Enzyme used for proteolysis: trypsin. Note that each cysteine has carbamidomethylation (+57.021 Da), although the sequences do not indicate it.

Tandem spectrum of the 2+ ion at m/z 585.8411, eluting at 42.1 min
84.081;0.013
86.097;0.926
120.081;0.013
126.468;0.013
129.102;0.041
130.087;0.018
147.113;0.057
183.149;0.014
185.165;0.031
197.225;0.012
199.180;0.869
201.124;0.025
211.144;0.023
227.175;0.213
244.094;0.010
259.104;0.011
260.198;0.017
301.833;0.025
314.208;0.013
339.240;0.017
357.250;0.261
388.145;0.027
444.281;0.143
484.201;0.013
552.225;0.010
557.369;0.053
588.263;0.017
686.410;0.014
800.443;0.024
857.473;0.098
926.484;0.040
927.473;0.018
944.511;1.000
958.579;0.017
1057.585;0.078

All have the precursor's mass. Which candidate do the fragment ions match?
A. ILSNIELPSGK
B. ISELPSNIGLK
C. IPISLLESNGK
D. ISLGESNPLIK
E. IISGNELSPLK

Candidate E: IISGNELSPLK. b and y ions matched in the spectrum: 6 for A, 4 for B, 3 for C, 7 for D and 12 for E.

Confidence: very high
Labelled peaks: y9 at 944.511, L/I immonium at 86.097, a2 at 199.180, y3 at 357.250, b2 at 227.175, y4 at 444.281, y8 at 857.473, y10 at 1057.585, y1 at 147.113, y5 at 557.369, y1-H2O at 129.102, y9-H2O at 926.484, internal SGNE at 388.145, internal IS at 201.124, y7 at 800.443, internal PL at 211.144, y1-NH3 at 130.087, y9-NH3 at 927.473, y3-H2O at 339.240, y2 at 260.198, internal PL-CO at 183.149, y6 at 686.410, b3 at 314.208, K-NH3 immonium at 84.081, internal SGN at 259.104, internal NE at 244.094